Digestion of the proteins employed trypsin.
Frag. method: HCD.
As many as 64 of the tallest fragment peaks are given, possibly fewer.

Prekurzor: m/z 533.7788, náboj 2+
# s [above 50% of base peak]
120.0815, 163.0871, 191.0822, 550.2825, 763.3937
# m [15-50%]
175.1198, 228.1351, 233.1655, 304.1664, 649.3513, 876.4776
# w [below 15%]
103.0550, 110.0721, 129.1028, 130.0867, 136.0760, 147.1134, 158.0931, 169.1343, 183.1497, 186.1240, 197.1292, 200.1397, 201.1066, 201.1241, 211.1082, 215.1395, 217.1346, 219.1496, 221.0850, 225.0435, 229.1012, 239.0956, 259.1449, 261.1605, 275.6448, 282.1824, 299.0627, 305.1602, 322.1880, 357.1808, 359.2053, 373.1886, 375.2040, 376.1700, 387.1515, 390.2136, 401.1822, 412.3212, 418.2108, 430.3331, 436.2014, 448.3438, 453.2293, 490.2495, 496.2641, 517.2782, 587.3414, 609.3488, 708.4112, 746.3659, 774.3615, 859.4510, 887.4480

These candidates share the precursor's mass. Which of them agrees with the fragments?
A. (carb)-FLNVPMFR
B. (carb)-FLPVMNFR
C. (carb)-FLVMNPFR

Final answer: A, (carb)-FLNVPMFR. Matched b and y ions per candidate: 12 for A, 6 for B and 6 for C.

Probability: 0.99
Fragment ions:
* 120.0815 = imm(F)
* 158.0931 = y1-NH3
* 163.0871 = a1
* 169.1343 = int VP-CO
* 175.1198 = y1
* 191.0822 = b1
* 197.1292 = int VP
* 200.1397 = int LN-CO
* 201.1066 = int PM-CO
* 228.1351 = int LN
* 229.1012 = int PM
* 275.6448 = y4++
* 304.1664 = b2
* 305.1602 = y2-NH3
* 322.1880 = y2
* 376.1700 = int PMF
* 390.2136 = a3
* 401.1822 = b3-NH3
* 418.2108 = b3
* 436.2014 = y3-NH3
* 453.2293 = y3
* 517.2782 = b4
* 550.2825 = y4
* 649.3513 = y5
* 746.3659 = y6-NH3
* 763.3937 = y6
* 859.4510 = y7-NH3
* 876.4776 = y7